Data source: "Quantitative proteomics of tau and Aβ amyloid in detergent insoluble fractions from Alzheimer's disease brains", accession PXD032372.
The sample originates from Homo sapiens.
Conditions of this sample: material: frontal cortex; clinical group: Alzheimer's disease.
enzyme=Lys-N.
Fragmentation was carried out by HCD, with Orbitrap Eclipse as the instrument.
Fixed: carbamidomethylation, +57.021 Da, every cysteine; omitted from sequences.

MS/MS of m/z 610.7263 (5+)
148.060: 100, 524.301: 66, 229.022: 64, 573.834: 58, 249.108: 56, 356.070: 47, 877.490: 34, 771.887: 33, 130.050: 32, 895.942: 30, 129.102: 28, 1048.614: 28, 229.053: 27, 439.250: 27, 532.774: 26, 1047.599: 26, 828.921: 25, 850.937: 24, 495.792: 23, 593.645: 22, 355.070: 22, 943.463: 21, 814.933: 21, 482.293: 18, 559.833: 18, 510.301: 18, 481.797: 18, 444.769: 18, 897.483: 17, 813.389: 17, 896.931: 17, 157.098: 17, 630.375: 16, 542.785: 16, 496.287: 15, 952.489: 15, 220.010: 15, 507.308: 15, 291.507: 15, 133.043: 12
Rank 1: KVAHALAEGLGVIACIGEKLDEREAGITE
Match probability: 90%
Calculated mass: 3048.5914 Da
Precursor mass error: +1.2 ppm
Backbone bonds with an ion: 8 of 28
Measured neutral mass: 3048.595 Da
Residues the ladder does not order: K1-A5, L6-G9, A14-I27
Fragment annotation: 129.102 -> internal GV-CO, 130.050 -> y1-H2O, 133.043 -> C(cam) immonium, 148.060 -> y1, 157.098 -> internal GV, 249.108 -> y2, 439.250 -> b9++, 495.792 -> b10++, 507.308 -> b5, 524.301 -> b11++, 573.834 -> b12++, 630.375 -> b13++, 771.887 -> y14-NH3++, 877.490 -> b9, 895.942 -> y16++, 943.463 -> y17-H2O++, 952.489 -> y17++, 1047.599 -> b11